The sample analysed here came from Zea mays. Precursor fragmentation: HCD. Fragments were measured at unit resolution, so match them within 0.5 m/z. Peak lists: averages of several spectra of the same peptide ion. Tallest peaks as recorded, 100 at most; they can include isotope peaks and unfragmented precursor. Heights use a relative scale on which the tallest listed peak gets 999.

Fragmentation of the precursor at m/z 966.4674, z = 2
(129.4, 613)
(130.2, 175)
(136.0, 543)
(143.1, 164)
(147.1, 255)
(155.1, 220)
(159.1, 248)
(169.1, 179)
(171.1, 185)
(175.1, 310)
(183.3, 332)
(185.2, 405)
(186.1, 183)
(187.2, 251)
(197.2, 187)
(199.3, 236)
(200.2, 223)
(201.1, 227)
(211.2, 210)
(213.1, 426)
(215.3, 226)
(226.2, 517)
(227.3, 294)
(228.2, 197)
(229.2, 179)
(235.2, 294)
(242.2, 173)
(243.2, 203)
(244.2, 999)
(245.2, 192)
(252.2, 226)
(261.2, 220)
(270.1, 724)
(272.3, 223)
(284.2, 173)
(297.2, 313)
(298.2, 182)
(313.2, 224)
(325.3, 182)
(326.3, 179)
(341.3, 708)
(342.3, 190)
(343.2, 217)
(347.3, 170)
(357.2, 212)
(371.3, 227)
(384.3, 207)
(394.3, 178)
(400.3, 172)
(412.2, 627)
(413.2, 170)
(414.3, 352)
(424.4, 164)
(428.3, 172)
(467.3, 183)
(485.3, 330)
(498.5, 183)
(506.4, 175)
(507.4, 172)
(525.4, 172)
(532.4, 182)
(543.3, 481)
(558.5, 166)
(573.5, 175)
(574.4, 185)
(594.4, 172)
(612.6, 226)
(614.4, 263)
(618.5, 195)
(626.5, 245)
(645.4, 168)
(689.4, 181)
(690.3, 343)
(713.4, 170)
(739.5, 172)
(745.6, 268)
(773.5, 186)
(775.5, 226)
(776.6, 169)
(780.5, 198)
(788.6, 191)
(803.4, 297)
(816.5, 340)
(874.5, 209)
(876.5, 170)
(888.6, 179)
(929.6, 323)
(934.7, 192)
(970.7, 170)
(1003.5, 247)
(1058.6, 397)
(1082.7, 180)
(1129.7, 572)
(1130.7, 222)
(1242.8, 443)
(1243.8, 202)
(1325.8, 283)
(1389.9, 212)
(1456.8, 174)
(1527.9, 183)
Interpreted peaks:
y1: 147.1
a2: 185.2
b2: 213.1
y2-H2O: 226.2
a3: 242.2
y2: 244.2
b3-H2O: 252.2
b3: 270.1
a4: 313.2
b4: 341.3
y3: 357.2
a5: 384.3
b5-H2O: 394.3
b5: 412.2
b5 isotope: 413.2
y4: 414.3
y5: 485.3
b6: 543.3
y6: 614.4
b7: 690.3
y7: 745.6
a8: 775.5
b8: 803.4
y8: 816.5
b9: 874.5
y9: 929.6
b10: 1003.5
y10: 1058.6
y11: 1129.7
y11 isotope: 1130.7
y12: 1242.8
y12 isotope: 1243.8
y13: 1389.9
Peptide: DPGAAMM[Oxidation]LAELAMEAGLPK - very high
Modified residues: oxidation on M7
Explained intensity: 45%
Residues the ladder does not order: D1-P2